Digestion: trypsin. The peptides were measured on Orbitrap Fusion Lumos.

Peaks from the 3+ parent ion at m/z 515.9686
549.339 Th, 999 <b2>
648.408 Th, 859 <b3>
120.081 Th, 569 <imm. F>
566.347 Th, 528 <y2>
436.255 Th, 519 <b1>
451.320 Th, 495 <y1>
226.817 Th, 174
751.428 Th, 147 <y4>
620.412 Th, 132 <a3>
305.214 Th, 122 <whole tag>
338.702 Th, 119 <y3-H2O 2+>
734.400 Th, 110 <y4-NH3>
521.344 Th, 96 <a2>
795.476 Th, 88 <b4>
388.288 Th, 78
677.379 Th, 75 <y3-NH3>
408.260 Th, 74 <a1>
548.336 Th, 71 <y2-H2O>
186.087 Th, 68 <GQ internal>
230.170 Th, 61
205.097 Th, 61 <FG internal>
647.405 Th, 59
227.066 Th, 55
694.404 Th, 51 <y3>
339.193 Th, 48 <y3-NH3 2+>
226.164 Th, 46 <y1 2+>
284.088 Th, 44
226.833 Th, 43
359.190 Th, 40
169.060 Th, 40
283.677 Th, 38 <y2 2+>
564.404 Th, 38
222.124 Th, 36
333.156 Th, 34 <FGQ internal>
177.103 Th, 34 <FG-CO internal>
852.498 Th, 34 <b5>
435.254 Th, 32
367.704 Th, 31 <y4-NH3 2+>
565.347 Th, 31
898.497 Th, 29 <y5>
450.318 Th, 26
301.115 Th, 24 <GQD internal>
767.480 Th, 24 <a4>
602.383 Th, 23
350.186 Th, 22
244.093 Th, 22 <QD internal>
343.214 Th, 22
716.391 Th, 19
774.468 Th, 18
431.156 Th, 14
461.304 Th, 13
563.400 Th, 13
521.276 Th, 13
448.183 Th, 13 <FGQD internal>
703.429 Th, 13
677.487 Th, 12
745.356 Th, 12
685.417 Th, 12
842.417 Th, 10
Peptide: [TMTpro]-MLVFGQDK[TMTpro] (99%)
PTMs: a TMTpro tag on the N-terminus and a TMTpro tag on K8
Molecular formula: C58[13C]14H118N12[15N]4O18S
Precursor mass error: -2.7 ppm
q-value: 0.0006
Further peaks fit a co-eluting peptide: [TMTpro]-SPLTAPILK[TMTpro] (3+, m/z 516.67): 564.40 [y2], 602.38 [b3], 677.49 [y3], 703.43 [b4], 774.47 [b5]